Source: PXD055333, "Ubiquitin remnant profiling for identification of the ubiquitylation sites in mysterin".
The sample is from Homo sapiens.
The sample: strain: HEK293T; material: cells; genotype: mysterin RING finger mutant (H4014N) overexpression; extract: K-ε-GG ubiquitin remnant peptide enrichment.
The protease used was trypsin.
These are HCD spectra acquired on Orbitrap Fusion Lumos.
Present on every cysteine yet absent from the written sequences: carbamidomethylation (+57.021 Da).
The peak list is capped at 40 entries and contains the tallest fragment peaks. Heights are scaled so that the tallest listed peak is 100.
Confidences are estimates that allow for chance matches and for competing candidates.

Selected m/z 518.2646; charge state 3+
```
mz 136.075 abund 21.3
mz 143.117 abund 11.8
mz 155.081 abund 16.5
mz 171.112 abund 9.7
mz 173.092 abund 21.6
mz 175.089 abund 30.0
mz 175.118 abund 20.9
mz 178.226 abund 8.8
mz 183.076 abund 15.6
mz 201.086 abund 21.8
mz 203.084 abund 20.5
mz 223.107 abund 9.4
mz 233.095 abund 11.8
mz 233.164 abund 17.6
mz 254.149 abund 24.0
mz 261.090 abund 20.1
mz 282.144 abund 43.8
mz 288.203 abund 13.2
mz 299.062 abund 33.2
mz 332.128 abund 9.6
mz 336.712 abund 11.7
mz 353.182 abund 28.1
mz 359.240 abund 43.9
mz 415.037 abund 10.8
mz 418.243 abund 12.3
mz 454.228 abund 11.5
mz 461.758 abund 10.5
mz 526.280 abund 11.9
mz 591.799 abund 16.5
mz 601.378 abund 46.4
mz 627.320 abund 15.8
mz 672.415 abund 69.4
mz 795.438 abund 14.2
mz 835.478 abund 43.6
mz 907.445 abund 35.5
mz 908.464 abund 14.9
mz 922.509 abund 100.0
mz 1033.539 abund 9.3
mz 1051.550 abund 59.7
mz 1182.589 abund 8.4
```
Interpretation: EAVAMESYAK(+114.04)ALR
Confidence in the match: almost certain
Modified residues: a diglycine remnant of ubiquitin on K10; Formula: C66H109N19O22S; Calculated mass: 1551.7715 Da; Mass error: +0.3 ppm; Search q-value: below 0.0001; From protein: T-complex protein 1 subunit beta (CCT2, P78371); Residues: 432-444
Peak identities: 175.118 -> y1 +R, 288.203 -> y2 +L, 359.240 -> y3 +A, 601.378 -> y4 +K(+114.04), 672.415 -> y5 +A, 336.712 -> y5^2, 835.478 -> y6 +Y, 418.243 -> y6^2, 922.509 -> y7 +S, 461.758 -> y7^2, 1051.550 -> y8 +E, 526.280 -> y8^2, 1182.589 -> y9 +M, 591.799 -> y9^2, 627.320 -> y10^2 +A, 201.086 -> b2 +EA, 1033.539 -> y8-18, 183.076 -> b2-18, 282.144 -> b3-18, 353.182 -> b4-18, 173.092 -> a2, 143.117 -> int(AV-28), 171.112 -> int(AV), 175.089 -> int(AM-28), 203.084 -> int(AM), 233.095 -> int(ME-28), 261.090 -> int(ME), 332.128 -> int(AME), 136.075 -> imm(Y)